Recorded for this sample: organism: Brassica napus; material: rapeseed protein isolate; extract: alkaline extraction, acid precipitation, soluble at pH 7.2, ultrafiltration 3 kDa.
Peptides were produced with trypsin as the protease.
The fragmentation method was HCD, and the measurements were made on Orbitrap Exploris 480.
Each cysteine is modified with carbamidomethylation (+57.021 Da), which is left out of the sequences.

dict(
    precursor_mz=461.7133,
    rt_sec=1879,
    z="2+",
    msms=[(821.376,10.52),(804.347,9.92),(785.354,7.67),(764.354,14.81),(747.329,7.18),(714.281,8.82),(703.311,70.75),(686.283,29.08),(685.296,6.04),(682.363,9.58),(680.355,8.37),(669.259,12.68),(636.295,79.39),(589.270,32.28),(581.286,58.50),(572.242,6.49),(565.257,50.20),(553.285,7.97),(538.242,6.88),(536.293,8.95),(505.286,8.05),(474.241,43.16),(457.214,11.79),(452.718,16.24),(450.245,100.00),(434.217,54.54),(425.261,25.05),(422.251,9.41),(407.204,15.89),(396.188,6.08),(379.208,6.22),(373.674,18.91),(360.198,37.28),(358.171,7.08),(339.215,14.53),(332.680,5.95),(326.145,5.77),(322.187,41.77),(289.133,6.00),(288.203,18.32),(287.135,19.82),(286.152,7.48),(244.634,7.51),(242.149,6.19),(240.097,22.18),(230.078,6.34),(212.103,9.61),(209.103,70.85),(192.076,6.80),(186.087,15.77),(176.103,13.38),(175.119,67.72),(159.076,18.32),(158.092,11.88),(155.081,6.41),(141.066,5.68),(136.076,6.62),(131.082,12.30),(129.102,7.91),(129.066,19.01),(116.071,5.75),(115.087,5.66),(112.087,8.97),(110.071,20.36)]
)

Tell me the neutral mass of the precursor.
From (m/z − 1.00728) × 2 we get 921.412 Da.

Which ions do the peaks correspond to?
175.119 is y1, 434.217 is y4, 565.257 is y5, 636.295 is y6, 764.354 is y7, 821.376 is y8, 159.076 is b2, 287.135 is b3, 358.171 is b4, 158.092 is y1-NH3, 289.133 is y2-NH3, 747.329 is y7-NH3, 804.347 is y8-NH3, 141.066 is b2-H2O, 131.082 is a2, 112.087 is immonium R-NH3

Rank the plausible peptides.
TGQAMGAMR (prob. 99%)